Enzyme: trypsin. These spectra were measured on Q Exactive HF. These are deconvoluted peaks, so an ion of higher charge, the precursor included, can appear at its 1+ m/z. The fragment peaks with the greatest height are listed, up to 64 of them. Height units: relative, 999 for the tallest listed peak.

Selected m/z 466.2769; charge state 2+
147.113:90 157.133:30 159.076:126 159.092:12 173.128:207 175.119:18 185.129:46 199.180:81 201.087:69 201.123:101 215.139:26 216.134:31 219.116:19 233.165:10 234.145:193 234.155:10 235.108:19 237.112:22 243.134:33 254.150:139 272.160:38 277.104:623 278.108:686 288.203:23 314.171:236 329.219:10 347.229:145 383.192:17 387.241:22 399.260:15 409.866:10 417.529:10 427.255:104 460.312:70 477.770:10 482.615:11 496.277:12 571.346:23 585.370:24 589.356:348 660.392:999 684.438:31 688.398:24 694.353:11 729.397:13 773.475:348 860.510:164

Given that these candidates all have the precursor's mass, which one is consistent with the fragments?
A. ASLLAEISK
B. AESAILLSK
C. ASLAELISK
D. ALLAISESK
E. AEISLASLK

Option C.

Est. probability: 99%
Assignments:
m/z 147.11: y1
m/z 234.15: y2
m/z 347.23: y3
m/z 460.31: y4
m/z 589.36: y5
m/z 660.39: y6
m/z 773.48: y7
m/z 387.24: y7^2
m/z 860.51: y8
m/z 159.08: b2
m/z 272.16: b3
m/z 216.13: y2-18
m/z 329.22: y3-18
m/z 571.35: y5-18
m/z 254.15: b3-18
m/z 157.13: internal LA-28
m/z 173.13: internal SL-28
m/z 185.13: internal LA
m/z 201.09: internal AE
m/z 201.12: internal SL
m/z 215.14: internal EL-28
m/z 243.13: internal EL
m/z 314.17: internal LAE
m/z 427.26: internal LAEL